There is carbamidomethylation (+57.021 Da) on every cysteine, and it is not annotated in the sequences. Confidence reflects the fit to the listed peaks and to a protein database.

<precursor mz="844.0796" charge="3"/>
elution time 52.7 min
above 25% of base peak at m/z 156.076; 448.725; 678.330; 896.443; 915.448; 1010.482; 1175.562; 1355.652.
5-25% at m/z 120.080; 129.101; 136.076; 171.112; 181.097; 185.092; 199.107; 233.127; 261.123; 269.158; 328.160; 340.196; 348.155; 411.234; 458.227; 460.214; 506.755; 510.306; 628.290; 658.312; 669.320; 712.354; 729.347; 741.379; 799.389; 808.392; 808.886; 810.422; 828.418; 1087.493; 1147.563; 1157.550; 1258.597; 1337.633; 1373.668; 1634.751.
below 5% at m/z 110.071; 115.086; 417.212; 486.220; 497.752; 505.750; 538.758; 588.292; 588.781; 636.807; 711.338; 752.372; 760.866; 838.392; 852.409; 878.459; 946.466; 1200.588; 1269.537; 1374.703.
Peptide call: SSKGGPGSAVSPYPTFNPSSDVAALH
Chance of being right: 0.99
Competing matches: none
PTMs: none
Molecular formula: C111H168N30O38
Monoisotopic mass: 2529.2136 Da
Precursor error: +1.3 ppm
Share of listed intensity explained: 91%
From protein: Annexin A1 (ANXA1, P04083)
Observed mass: 2529.217 Da
Order not fixed by the main ion series: S1-G5, P6-S8, S20-D21
Marked peaks:
H immonium 110.071
F immonium 120.080
Y immonium 136.076
y1 156.076
AV internal 171.112
PT-H2O internal 181.097
SP internal 185.092
PT internal 199.107
PY-CO internal 233.127
PY internal 261.123
y2 269.158
y3 340.196
SPY internal 348.155
y4 411.234
b5 417.212
y9²⁺ 448.725
b11²⁺ 458.227
PTFN internal 460.214
PSSDV internal 486.220
b12-H2O²⁺ 497.752
y10²⁺ 505.750
b12²⁺ 506.755
y5 510.306
b13²⁺ 588.292
b14-NH3²⁺ 628.290
b14²⁺ 636.807
b8 658.312
y13-H2O²⁺ 669.320
y13²⁺ 678.330
b9-H2O 711.338
y7 712.354
b9 729.347
b16²⁺ 760.866
y8 799.389
y15²⁺ 808.392
b17-H2O²⁺ 808.886
b10 828.418
prec-NH3³⁺ 838.392
y9 896.443
b11 915.448
y10 1010.482
b23-NH3²⁺ 1087.493
a13 1147.563
y11 1157.550
b13 1175.562
y12 1258.597
y13-H2O 1337.633
y13 1355.652
b15 1373.668
b17 1634.751

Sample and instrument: Sample organism: Homo sapiens. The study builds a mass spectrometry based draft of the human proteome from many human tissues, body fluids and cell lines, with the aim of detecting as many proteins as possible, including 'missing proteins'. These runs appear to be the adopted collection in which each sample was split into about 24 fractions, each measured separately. Tandem mass spectra were obtained by HCD.